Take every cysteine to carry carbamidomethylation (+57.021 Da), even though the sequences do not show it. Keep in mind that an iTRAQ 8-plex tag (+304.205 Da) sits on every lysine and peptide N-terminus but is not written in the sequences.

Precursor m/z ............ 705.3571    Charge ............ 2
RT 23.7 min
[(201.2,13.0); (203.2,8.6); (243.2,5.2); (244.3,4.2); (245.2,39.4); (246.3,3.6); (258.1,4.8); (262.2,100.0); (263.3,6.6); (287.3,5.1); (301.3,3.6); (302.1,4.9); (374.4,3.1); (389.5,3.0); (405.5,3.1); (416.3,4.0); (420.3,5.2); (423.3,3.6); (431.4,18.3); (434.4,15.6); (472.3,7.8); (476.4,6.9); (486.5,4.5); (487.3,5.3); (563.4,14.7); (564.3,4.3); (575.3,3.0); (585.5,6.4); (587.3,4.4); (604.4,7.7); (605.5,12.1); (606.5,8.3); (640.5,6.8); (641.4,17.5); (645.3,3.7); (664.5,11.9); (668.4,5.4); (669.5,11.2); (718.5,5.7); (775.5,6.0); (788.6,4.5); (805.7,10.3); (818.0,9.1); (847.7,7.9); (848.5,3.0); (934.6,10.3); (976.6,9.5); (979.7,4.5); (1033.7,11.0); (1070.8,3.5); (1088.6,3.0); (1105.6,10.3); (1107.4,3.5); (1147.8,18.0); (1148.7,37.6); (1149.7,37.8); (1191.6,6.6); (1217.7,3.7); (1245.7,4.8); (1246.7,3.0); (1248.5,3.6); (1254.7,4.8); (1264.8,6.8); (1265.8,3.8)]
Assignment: EEEIEVDSR
Probability: 0.99
Lower-ranked matches: none in contention
Modified residues: only the fixed ones | Molecular formula: C51[13C]7H96N15[15N]O24 | Intensity explained: 48% | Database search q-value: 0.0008 | Protein match: Nucleolar and coiled-body phosphoprotein 1 (Nolc1, P41777) | Order taken from the database: S8-R9
Annotation: 262.2: y2 +SR; 476.4: y4 +VD; 605.5: y5 +E; 718.5: y6 +I; 847.7: y7 +E; 976.6: y8 +E; 434.4: b1 +E; 563.4: b2 +E; 805.7: b4 +EI; 934.6: b5 +E; 1033.7: b6 +V; 1148.7: b7 +D; 245.2: y2-NH3; 1217.7: b8-H2O; 664.5: a3; 564.3: b2 iso1; 848.5: y7 iso1

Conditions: Organism: Rattus rattus. Recorded for this sample: material: INS-1E insulinoma cells; strain: INS-1E. Digestion enzyme: trypsin. The instrument was LTQ Orbitrap Velos, and the fragmentation method was CID. Fragment tolerance: 0.5 m/z.